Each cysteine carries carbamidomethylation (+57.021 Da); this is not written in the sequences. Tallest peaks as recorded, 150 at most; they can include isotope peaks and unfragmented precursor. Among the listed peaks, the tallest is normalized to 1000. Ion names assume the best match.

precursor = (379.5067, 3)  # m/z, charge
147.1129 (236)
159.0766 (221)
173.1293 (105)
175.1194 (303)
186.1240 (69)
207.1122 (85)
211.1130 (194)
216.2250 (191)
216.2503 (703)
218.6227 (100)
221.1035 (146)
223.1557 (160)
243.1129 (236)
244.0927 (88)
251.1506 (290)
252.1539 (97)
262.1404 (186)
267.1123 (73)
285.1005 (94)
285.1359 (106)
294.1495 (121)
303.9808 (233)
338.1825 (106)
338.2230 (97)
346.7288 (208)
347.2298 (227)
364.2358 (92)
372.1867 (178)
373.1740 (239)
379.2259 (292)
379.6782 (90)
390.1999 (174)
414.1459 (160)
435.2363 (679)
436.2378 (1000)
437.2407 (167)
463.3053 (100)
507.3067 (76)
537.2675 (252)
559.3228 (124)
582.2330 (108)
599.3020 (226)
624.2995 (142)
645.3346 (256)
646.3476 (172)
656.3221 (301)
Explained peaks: 147.11 [y_1], 262.14 [y_2], 390.20 [y_3], 537.27 [y_4], 624.30 [y_5], 285.10 [b_2], 414.15 [b_3], 372.19 [y_3-H2O], 373.17 [y_3-NH3], 221.10 [b_2-CH4SO], 582.23 [b_5-H2O]
Sequence: M[Oxidation]HEVSFQDK
Probability correct: 0.99
Modifications: oxidation on M1 | Calculated mass: 1135.4968 Da | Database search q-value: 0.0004 | From protein: Kinesin-like protein (KIF5C, F6RAG5) | Location: 684-692 | Precursor neutral mass: 1135.498 Da

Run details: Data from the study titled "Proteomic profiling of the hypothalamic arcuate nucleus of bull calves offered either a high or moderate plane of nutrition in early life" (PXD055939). In terms of species, the sample is from Bos taurus. The sample: material: hypothalamic arcuate nucleus. Proteins were proteolysed with trypsin. The peptide ions were fragmented by HCD; the mass spectrometer was Q Exactive HF.